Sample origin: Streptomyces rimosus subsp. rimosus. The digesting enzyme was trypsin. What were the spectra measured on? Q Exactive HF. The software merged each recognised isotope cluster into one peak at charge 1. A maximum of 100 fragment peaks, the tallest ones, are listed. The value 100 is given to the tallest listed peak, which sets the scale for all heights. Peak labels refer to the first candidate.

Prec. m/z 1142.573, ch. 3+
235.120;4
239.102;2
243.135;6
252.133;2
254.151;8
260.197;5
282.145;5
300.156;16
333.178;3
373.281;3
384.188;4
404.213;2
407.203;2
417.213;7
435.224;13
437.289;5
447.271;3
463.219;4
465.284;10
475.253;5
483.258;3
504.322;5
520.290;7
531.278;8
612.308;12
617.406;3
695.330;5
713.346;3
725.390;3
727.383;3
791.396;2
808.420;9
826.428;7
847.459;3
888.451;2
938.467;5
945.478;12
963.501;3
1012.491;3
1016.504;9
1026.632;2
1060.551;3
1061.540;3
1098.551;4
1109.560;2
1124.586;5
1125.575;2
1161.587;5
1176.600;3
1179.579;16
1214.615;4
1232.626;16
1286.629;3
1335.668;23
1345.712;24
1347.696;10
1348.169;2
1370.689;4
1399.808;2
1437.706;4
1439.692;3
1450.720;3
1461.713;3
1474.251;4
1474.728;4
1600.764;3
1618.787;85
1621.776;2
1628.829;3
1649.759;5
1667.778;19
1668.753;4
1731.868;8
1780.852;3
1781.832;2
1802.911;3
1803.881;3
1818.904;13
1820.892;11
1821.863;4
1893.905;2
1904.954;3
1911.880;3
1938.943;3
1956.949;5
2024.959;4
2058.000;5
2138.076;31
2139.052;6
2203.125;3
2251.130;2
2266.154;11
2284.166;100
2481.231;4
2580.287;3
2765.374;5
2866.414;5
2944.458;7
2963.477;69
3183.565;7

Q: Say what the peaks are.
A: y(3) (333.18), y(4) (404.21), y(5) (475.25), y(6) (612.31), y(7) (725.39), y(8) (888.45), y(10) (1016.50), y(11) (1179.58), y(13) (1335.67), y(14) (1450.72), y(16) (1618.79), y(17) (1731.87), y(18) (1802.91), y(21) (2138.08), y(22) (2251.13), y(23)(2+) (1176.60), y(25) (2580.29), y(26)(2+) (1347.70), y(27) (2765.37), y(28) (2866.41), y(29) (2963.48), y(31) (3183.57), b(2) (243.14), b(3) (300.16), b(4) (463.22), b(9) (945.48), b(18) (1904.95), b(24) (2481.23), y(11)-18 (1161.59), y(16)-18 (1600.76), y(20)-17(2+) (1012.49), y(21)-18(2+) (1060.55), b(3)-18 (282.15), b(24)-17(2+) (1232.63), a(4) (435.22), internal PH (235.12), internal PTAN (384.19), internal PHTA (407.20), internal PTANV (483.26), internal PHTAI (520.29)

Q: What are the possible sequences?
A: ELGYPTANVETLPHTAIPADGVYAGYLHAAGEK (99%)

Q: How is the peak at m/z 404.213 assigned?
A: mz=404.213; ion=y(4); description=the last 4 residues (AGEK), charge 1+